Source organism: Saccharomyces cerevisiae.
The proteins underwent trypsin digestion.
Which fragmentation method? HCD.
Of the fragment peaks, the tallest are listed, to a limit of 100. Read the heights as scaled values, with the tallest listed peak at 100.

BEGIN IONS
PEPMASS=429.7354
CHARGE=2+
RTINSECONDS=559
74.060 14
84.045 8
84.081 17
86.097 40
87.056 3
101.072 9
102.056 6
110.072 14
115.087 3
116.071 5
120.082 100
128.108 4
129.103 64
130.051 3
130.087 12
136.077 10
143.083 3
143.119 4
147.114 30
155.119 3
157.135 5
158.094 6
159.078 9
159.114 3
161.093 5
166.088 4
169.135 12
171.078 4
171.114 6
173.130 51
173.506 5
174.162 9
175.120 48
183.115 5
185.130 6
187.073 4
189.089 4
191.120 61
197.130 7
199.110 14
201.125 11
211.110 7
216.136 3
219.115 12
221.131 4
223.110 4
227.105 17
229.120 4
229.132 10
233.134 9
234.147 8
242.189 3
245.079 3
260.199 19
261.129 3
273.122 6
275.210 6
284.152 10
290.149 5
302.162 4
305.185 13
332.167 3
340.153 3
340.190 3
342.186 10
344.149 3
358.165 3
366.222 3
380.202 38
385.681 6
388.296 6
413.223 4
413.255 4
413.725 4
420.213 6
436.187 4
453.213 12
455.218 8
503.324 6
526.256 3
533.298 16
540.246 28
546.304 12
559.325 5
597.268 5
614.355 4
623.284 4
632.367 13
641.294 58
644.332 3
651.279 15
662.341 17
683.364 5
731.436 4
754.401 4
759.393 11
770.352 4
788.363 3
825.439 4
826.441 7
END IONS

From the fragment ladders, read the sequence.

The precursor m/z of 429.7354 at charge 2+ translates to a neutral mass of 857.456 Da.

Reading the y ions from the C-terminus, with water plus a proton (19.018) as the start:
y1 147.114: +128.096 = K
y2 234.147: +87.033 = S
y3 305.185: +71.038 = A
y4 420.213: +115.028 = D
y5 533.298: +113.085 = L/I
y6 662.341: +129.043 = E
y7 759.393: +97.052 = P
Final y -> MH+: 99.07 = V

Peptide: VPELDASK | calculated mass: 857.449 Da. The steps do not tell L from I, so the letters chosen there are not shown by the ladders.

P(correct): 0.99
Marked peaks: [(84.05, "immonium E-H2O"), (84.08, "immonium K-NH3"), (86.10, "immonium L/I"), (102.06, "immonium E"), (129.10, "y(1)-H2O"), (130.09, "y(1)-NH3"), (147.11, "y(1)"), (169.14, "a(2)"), (197.13, "b(2)"), (216.14, "y(2)-H2O"), (234.15, "y(2)"), (305.19, "y(3)"), (380.20, "y(7)++"), (420.21, "y(4)"), (533.30, "y(5)"), (644.33, "y(6)-H2O"), (662.34, "y(6)"), (759.39, "y(7)")]